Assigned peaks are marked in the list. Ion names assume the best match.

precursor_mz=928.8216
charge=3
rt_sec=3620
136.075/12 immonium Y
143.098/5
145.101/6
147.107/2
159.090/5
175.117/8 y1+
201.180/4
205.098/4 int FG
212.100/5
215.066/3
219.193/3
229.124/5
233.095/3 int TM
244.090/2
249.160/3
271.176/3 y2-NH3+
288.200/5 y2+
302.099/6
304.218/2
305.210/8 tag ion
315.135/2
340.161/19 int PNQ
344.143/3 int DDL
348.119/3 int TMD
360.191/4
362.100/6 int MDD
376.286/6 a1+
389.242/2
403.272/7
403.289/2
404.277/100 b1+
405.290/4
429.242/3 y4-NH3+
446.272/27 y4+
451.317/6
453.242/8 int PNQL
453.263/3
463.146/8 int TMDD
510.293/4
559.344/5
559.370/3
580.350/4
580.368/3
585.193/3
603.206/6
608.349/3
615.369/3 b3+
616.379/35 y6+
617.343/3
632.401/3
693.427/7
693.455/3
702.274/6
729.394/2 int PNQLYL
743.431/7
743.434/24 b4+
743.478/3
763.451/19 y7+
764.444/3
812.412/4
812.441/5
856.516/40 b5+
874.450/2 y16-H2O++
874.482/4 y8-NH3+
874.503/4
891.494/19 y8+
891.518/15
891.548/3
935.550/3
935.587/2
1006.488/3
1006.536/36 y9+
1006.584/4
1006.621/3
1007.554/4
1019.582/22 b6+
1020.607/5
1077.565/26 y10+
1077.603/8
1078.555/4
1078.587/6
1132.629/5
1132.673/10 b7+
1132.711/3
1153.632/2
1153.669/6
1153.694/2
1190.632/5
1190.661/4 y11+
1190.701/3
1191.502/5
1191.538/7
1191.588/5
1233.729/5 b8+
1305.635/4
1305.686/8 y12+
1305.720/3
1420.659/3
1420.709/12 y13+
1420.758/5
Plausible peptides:
  (+304.21)-VPNQLYLTMDDLADQFGIGTLR (confidence 0.99)
Monoisotopic mass: 2783.4471 Da
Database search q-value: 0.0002
Precursor neutral mass: 2783.443 Da
Residues the ladder does not order: P2-N3, G17-I18, G19-T20

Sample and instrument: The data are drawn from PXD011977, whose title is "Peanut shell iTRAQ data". In terms of species, the sample is from Arachis hypogaea. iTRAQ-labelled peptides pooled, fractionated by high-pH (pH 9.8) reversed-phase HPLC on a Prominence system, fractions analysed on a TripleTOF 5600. Sample details: run type: fraction series; material: shell; extract: high-pH reversed-phase peptide fraction; itraq channels: mixed treatment conditions. Proteolysis was carried out with trypsin. The measurements were made on TripleTOF 5600.